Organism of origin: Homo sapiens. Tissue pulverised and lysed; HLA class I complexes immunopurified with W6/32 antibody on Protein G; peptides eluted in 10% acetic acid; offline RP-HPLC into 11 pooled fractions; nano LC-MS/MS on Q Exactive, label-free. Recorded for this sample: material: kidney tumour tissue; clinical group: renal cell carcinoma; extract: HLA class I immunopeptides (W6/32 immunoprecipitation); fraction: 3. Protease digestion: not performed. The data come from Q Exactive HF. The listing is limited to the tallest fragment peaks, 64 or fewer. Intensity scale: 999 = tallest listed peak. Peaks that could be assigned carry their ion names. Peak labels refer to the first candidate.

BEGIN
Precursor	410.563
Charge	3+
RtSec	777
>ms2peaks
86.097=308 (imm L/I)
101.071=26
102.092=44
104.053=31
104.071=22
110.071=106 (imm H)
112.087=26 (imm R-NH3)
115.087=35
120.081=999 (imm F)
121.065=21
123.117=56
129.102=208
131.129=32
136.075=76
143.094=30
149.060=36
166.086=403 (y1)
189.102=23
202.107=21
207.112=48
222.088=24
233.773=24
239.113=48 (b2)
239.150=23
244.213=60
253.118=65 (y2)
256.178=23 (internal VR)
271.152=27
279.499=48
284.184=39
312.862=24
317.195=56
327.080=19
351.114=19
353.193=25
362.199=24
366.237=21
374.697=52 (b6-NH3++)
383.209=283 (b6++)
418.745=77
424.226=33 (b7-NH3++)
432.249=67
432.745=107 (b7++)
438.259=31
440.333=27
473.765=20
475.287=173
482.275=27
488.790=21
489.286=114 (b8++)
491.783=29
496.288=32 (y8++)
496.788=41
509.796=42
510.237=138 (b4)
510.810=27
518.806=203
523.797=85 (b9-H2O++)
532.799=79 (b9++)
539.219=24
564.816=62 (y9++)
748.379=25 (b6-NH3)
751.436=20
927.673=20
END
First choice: THRDVRVLSF 0.99
Mods: none | Elemental formula: C54H88N18O15 | Theoretical neutral mass: 1228.6677 Da | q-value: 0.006 | From protein: Death effector domain-containing protein (DEDD, O75618) | Species: Homo sapiens | Measured neutral mass: 1228.667 Da